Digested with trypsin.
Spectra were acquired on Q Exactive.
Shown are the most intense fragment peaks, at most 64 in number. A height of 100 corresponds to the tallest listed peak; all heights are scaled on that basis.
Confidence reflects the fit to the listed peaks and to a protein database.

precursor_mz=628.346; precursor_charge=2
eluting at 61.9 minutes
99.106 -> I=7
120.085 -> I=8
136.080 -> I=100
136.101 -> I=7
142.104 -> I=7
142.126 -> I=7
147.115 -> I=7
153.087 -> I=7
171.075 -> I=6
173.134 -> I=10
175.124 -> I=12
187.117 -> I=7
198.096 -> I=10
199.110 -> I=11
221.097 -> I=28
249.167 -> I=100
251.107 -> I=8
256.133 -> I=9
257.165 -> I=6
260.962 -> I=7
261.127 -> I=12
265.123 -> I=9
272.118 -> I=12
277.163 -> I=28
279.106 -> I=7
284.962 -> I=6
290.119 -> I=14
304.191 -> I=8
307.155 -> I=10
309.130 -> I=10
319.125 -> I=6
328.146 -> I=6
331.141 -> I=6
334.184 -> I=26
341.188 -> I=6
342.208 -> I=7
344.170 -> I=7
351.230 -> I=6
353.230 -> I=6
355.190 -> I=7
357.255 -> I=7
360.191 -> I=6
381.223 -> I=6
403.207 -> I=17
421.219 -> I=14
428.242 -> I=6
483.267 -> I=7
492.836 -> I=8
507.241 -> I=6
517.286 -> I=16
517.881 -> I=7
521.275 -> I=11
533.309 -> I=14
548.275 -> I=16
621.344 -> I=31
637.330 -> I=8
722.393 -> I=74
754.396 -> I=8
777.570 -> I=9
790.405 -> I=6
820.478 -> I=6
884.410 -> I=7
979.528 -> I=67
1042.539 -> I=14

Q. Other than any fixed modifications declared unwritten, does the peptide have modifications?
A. No, none.

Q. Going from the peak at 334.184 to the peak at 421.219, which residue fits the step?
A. It works out to 87.035, which fits serine (S) (residue mass 87.032).

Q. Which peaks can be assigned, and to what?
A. 175.12 is y1 +R, 621.34 is y5, 979.53 is y9, 277.16 is b2 +LY, 334.18 is b3 +G, 421.22 is b4 +S, 722.39 is b7 +ITS, 257.17 is y2-NH3, 517.29 is y4-NH3, 403.21 is b4-H2O, 249.17 is a2, 221.10 is int YG, 261.13 is int PY, 136.08 is imm Y

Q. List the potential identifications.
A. {"LYGSITSPYVR": 0.99}

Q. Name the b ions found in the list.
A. b2, b3, b4 and b7.

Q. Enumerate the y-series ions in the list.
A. y1, y5 and y9.